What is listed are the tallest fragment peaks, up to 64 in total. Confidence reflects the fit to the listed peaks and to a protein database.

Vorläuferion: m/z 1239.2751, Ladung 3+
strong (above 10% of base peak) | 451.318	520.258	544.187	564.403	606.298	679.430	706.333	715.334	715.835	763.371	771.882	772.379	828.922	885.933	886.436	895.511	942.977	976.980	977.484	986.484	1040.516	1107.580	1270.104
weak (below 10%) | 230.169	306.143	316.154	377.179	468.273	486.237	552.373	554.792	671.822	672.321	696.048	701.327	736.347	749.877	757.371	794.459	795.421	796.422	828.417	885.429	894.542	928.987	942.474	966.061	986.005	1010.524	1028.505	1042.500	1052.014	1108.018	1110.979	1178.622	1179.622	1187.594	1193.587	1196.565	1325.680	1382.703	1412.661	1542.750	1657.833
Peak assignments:
451.32  y(1)
564.40  y(2)
679.43  y(3)
794.46  y(4)
895.51  y(5)
1010.52  y(6)
1107.58  y(7)
1178.62  y(8)
1325.68  y(9)
1382.70  y(10)
1187.59  y(19)²⁺
468.27  b(1)
796.42  b(4)
520.26  b(6)²⁺
606.30  b(8)²⁺
671.82  b(9)²⁺
715.33  b(10)²⁺
1542.75  b(11)
771.88  b(11)²⁺
828.42  b(12)²⁺
885.93  b(13)²⁺
942.47  b(14)²⁺
986.01  b(15)²⁺
1193.59  b(8)-H2O
1412.66  b(10)-NH3
706.33  b(10)-H2O²⁺
763.37  b(11)-NH3²⁺
976.98  b(15)-H2O²⁺
977.48  b(15)-NH3²⁺
1042.50  b(16)-H2O²⁺
1108.02  b(17)-H2O²⁺
306.14  internal-TGF
377.18  internal-TGFA
544.19  internal-PDTDD
672.32  b(9)²⁺ 13C
715.84  b(10)²⁺ 13C
828.92  b(12)²⁺ 13C
886.44  b(13)²⁺ 13C
1179.62  y(8) 13C
Candidates:
1) (+304.21)-YRGDQDATMSILDISMMTGFAPDTDDLK(+304.21) (0.99)
Modified residues: a TMTpro tag on the N-terminus and a TMTpro tag on K28 | Calculated monoisotopic mass: 3714.8076 Da | Cleavages seen: 21 of 27 | From protein: Complement C3 (C3, P01024) | Position in protein: 1392-1419 | Observed mass: 3714.803 Da | Order taken from the database: R2-D4, Q5-D6, A7-T8, M16-T18

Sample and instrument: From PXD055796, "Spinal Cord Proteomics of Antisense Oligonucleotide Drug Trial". Biological source: Homo sapiens. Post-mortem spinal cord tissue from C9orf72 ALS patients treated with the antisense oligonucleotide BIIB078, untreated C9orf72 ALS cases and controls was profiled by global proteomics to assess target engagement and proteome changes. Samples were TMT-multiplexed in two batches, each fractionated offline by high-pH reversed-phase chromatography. Sample details: run type: fraction series; material: spinal cord tissue; extract: high-pH reversed-phase peptide fraction; fraction: 87. Digest: trypsin. Spectra from Orbitrap Astral, fragmentation method HCD.